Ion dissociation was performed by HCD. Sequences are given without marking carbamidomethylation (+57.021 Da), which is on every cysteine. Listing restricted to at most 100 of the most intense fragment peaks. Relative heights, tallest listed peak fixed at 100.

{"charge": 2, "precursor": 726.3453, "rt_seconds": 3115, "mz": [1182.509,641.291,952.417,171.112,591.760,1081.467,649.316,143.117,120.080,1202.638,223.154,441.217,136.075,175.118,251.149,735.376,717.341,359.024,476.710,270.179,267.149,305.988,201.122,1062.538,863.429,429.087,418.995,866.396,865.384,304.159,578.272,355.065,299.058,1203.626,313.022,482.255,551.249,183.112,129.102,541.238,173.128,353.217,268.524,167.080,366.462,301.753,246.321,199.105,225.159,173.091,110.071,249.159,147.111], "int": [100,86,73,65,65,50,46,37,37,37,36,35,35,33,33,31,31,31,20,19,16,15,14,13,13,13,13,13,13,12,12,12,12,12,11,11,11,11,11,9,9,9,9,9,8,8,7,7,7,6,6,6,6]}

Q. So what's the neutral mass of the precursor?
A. 1450.676 Da. Working: subtract the proton mass 1.00728 from the m/z, then multiply by 2.

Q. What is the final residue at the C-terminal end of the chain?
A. Arginine, written R.

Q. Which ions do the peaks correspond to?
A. {"175.118": "y1 +R", "304.159": "y2 +E", "441.217": "y3 +H", "578.272": "y4 +H", "649.316": "y5 +A", "865.384": "y7 +TD", "952.417": "y8 +S", "476.710": "y8++", "1081.467": "y9 +E", "541.238": "y9++", "1182.509": "y10 +T", "591.760": "y10++", "641.291": "y11++ +V", "171.112": "b2 +AV", "270.179": "b3 +V", "353.217": "b4-H2O", "482.255": "b5-H2O", "143.117": "a2", "717.341": "precursor-H2O++", "173.128": "int VT-CO", "183.112": "int VT-H2O", "201.122": "int VT", "110.071": "immonium H"}

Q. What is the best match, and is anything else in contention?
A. AVVTESTDAHHER
P(correct): 99%

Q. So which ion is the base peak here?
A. The signal at m/z 1182.509 is annotated y10: the last 10 residues (TESTDAHHER), charge 1+.

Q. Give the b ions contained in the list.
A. b2 and b3.

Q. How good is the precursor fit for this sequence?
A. Since the calculated m/z is 726.3473, the error works out to -2.8 ppm.

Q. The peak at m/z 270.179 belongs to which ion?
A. That peak, m/z 270.179, is b3: the first 3 residues (AVV), charge 1+.